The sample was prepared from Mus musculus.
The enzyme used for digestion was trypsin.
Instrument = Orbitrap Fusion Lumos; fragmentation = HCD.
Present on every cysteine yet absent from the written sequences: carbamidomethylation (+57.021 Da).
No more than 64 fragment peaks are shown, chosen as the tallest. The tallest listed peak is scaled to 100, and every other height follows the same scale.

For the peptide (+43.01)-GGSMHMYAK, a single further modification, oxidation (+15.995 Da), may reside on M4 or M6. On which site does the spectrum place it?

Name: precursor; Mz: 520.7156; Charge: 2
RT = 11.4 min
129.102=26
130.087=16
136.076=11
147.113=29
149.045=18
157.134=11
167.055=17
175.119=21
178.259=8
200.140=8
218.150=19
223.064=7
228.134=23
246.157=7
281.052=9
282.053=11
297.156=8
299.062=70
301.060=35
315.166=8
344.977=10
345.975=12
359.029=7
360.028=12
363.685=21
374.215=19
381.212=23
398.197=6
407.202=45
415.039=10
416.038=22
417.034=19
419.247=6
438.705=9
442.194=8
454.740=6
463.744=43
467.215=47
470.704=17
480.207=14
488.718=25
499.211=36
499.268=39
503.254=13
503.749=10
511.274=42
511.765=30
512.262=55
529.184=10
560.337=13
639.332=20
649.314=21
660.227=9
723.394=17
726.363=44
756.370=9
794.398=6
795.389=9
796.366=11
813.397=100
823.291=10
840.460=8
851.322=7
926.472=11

Fits M4, not M6: y4 at 512.262, b5 at 529.184 and y5 at 649.314. M4 is the site: (+43.01)-GGSM(+15.99)HMYAK.

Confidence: high
Assignments: 147.113 y1 +K; 218.150 y2 +A; 381.212 y3 +Y; 512.262 y4 +M; 649.314 y5 +H; 442.194 y7++ +SM(+15.99); 470.704 y8++ +G; 529.184 b5; 660.227 b6 +M; 823.291 b7 +Y; 129.102 y1-H2O; 130.087 y1-NH3; 200.140 y2-H2O; 438.705 y8-CH4SO++; 488.718 precursor-CH4SO++; 136.076 imm Y